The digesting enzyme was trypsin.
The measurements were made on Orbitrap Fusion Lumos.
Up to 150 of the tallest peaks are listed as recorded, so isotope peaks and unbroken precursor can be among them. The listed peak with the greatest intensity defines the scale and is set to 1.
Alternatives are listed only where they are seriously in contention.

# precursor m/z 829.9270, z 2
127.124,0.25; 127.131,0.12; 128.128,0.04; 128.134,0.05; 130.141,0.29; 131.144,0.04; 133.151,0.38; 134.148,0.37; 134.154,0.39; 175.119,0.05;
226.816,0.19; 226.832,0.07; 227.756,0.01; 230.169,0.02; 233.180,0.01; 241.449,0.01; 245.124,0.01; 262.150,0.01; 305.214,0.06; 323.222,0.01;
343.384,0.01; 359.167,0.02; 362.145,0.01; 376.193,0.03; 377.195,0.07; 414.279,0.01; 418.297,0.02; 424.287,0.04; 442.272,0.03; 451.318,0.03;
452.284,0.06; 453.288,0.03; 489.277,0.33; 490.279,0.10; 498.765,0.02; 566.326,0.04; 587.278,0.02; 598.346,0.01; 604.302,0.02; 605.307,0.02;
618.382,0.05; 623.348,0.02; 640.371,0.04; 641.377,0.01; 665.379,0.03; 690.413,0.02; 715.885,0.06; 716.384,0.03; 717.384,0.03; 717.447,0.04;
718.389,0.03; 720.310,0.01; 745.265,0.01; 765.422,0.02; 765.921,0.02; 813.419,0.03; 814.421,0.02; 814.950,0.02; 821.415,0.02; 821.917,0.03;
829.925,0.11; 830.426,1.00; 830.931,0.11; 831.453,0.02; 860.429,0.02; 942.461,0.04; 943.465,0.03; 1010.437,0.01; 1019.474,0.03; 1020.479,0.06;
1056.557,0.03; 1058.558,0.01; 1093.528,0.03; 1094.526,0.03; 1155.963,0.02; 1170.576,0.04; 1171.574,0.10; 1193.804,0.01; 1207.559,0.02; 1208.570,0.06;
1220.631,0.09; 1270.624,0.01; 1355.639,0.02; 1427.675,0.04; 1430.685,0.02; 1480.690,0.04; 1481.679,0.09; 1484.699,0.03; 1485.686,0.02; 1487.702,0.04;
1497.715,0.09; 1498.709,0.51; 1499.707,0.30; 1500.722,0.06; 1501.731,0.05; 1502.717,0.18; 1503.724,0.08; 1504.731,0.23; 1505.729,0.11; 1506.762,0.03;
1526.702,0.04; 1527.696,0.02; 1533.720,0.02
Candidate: [+304.2071]-FNGW[+3.9949]ELDINSR
Estimated confidence: 0.90
Molecular formula: C67[13C]7H112N18[15N]2O23
Theoretical neutral mass: 1657.8385 Da
Error: +0.6 ppm
Intensity explained: 42%
Cleavages seen: 10 of 10
Observed mass: 1657.839 Da
Order taken from the database: none
Peak annotations:
175.119: y1 +R
262.150: y2 +S
376.193: y3 +N
489.277: y4 +I
604.302: y5 +D
717.384: y6 +L
1093.528: y9 +GW[+3.9949]E
1207.559: y10 +N
452.284: b1 +[+304.2071]-F
566.326: b2 +N
623.348: b3 +G
813.419: b4 +W[+3.9949]
942.461: b5 +E
1170.576: b7 +LD
245.124: y2-NH3
359.167: y3-NH3
587.278: y5-NH3
1019.474: y8-NH3
424.287: a1
821.415: precursor-NH3++
829.925: precursor++
362.145: int. NGW[+3.9949]
305.214: cleaved tag
127.124: reporter
127.131: reporter
128.128: reporter
128.134: reporter
130.141: reporter
131.144: reporter
133.151: reporter
134.148: reporter
134.154: reporter
453.288: b1 isotope
490.279: y4 isotope
718.389: y6 isotope
814.421: b4 isotope
821.917: precursor-NH3++ isotope
943.465: b5 isotope
1094.526: y9 isotope